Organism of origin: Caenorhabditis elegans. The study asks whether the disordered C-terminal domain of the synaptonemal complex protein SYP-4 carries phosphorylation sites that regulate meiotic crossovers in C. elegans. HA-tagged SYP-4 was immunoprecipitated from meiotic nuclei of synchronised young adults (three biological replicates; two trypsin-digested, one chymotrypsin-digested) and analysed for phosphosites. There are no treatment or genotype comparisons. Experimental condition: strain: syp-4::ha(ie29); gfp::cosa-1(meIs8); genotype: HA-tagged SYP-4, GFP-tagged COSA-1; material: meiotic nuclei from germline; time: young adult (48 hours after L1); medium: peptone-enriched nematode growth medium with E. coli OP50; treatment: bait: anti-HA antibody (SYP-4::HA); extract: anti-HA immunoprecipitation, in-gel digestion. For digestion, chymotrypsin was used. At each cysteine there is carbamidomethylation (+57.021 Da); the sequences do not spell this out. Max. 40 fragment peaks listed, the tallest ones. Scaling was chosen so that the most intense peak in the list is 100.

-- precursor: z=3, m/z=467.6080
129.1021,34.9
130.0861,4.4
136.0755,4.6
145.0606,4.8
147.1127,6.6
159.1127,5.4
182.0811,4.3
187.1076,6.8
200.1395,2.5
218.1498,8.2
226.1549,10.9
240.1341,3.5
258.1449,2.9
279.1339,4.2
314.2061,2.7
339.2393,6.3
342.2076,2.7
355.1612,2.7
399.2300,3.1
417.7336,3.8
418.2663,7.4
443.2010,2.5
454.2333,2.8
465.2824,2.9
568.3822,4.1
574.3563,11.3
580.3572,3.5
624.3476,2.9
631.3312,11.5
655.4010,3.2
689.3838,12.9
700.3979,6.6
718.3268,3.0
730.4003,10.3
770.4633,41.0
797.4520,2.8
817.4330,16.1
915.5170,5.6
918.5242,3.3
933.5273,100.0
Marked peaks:
y1 +K 147.1127
y2 +A 218.1498
y3^2+ +V 159.1127
y4 +T 418.2663
y6 +GV 574.3563
y7 +D 689.3838
y9 +TK 918.5242
y11^2+ +KI 580.3572
b2 +GS 145.0606
y1-H2O 129.1021
y1-NH3 130.0861
y2-H2O 200.1395
b5-H2O 465.2824
Likeliest peptide: GSPKITKDGVTVAK
Match confidence: 99%
Modifications: none
Calculated mass: 1399.8035 Da
Precursor mass error: -0.9 ppm
Explained intensity: 29%
Bond coverage: 9 of 13
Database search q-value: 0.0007
Taxon: Caenorhabditis elegans